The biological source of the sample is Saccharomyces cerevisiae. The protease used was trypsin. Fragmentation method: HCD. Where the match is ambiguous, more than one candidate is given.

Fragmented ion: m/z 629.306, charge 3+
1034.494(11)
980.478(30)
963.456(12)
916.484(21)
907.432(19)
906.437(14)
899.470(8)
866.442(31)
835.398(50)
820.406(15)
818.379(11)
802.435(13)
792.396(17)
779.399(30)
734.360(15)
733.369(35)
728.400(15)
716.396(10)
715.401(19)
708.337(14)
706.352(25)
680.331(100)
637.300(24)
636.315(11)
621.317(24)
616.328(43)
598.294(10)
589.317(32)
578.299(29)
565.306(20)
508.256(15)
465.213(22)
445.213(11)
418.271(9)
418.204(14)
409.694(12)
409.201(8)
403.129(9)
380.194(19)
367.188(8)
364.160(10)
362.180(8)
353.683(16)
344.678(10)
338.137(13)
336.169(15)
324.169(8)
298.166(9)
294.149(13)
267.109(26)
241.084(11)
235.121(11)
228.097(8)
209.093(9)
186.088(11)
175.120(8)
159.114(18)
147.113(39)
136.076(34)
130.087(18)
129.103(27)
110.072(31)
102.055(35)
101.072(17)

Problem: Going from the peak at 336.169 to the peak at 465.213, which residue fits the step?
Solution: The gap is 129.044, which matches glutamate (E), residue mass 129.043.

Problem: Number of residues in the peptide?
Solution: 17 residues in total.

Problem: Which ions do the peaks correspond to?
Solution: 147.11 y1+ +K | 418.27 y4+ +SAL | 565.31 y5+ +M(+15.99) | 680.33 y6+ +D | 779.40 y7+ +V | 866.44 y8+ +S | 980.48 y9+ +N | 336.17 b3+ +TPH | 465.21 b4+ +E | 578.30 b5+ +I | 706.35 b6+ +Q | 353.68 b6++ | 835.40 b7+ +E | 418.20 b7++ | 906.44 b8+ +A | 129.10 y1-H2O+ | 130.09 y1-NH3+ | 715.40 y7-CH4SO+ | 802.44 y8-CH4SO+ | 916.48 y9-CH4SO+ | 963.46 y9-NH3+ | 1034.49 y10-NH3+ | 344.68 b6-H2O++ | 818.38 b7-NH3+ | 409.20 b7-H2O++ | 409.69 b7-NH3++ | 445.21 b8-NH3++ | 186.09 int. AN | 235.12 int. PH | 267.11 int. HE | 380.19 int. HEI | 508.26 int. HEIQ | 101.07 imm Q | 102.06 imm E | 110.07 imm H

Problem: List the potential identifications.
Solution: TPHEIQEANSVDM(+15.99)SALK
Confidence in the match: secure

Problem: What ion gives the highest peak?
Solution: m/z 680.331: y6+, the last 6 residues (DMSALK), charge 1+.

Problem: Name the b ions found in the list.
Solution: b3, b4, b5, b6, b7 and b8.

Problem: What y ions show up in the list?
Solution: y1, y4, y5, y6, y7, y8 and y9.

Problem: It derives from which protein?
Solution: Cytochrome b-c1 complex subunit Rieske, mitochondrial (RIP1, P08067), residues 122 to 138.